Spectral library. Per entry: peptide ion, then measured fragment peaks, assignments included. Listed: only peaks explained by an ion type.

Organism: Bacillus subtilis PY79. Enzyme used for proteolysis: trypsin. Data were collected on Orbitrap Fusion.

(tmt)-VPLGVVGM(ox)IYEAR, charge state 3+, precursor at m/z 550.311
136.076 21 <immonium Y>
175.119 22 <y1>
230.171 100 <intact tag>
246.157 21 <y2>
301.245 14 <a1>
329.239 55 <b1>
538.263 26 <y4>
596.398 91 <b4>
651.348 25 <y5>
667.472 20 <a5>
695.467 62 <b5>
791.406 72 <y7-CH4SO>
855.405 15 <y7>
890.475 24 <y8-CH4SO>
How sure: 99%